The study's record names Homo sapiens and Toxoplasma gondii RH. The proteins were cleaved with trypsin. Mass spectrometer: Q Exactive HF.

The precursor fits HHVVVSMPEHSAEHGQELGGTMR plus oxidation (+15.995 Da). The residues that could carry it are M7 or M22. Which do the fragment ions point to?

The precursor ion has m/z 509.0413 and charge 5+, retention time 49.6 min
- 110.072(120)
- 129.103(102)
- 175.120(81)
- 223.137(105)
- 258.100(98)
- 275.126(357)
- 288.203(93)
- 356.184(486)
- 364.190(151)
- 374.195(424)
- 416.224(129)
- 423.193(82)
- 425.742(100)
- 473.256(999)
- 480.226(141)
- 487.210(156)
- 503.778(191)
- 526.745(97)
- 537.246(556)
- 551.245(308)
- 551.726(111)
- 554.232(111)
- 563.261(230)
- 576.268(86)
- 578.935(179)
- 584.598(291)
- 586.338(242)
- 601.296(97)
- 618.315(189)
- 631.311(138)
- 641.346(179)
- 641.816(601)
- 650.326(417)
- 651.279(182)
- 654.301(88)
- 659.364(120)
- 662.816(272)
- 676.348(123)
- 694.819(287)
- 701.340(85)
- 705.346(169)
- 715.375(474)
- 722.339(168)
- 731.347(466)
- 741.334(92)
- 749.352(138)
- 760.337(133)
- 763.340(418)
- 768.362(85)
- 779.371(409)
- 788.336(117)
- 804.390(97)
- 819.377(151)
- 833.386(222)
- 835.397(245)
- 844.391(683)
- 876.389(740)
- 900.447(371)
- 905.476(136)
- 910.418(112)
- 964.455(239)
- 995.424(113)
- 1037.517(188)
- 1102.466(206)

ion(s): y5 at 537.246, y14²⁺ at 763.340 and y16²⁺ at 876.389 | fits: M22 | does not fit: M7. M22 carries the modification: HHVVVSMPEHSAEHGQELGGTM(ox)R.

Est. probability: 99%
Marked peaks:
110.072  Imm-H
175.120  y1
275.126  b2
356.184  b3-H2O
374.195  b3
416.224  y4-CH4SO
473.256  b4
480.226  y4
537.246  y5
584.598  y16³⁺
641.346  b6-H2O
650.326  y6
659.364  b6
662.816  y13-CH4SO²⁺
694.819  y13²⁺
715.375  y7-CH4SO
731.347  y14-CH4SO²⁺
763.340  y14²⁺
779.371  y7
844.391  y16-CH4SO²⁺
876.389  y16²⁺
964.455  y9
1037.517  y10-CH4SO